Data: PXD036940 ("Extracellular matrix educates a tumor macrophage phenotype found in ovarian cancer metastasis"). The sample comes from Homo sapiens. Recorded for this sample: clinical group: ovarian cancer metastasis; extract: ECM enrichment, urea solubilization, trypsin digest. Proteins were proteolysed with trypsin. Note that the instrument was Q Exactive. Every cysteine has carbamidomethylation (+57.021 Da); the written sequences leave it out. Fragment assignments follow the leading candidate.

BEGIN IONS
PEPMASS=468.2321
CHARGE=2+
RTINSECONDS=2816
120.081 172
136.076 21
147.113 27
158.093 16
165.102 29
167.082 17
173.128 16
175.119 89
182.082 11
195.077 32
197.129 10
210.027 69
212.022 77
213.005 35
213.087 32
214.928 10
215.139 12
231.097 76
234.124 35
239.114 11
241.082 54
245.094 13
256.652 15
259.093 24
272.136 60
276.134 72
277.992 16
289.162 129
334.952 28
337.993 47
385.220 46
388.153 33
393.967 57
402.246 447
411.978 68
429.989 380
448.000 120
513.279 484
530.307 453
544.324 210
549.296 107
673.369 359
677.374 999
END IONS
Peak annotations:
- y1, 175.119
- y2, 289.162
- y3, 402.246
- y4, 530.307
- y5, 677.374
- b2, 259.093
- y1-NH3, 158.093
- y2-NH3, 272.136
- y3-NH3, 385.220
- y4-NH3, 513.279
- b2-H2O, 241.082
- b3-H2O, 388.153
- a2, 231.097
- int FQ, 276.134
- Imm-F, 120.081
Shortlist:
1. EEFQLNR, confident, 99%
Mods: none
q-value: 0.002
Measured neutral mass: 934.450 Da
Order not shown by the fragments: none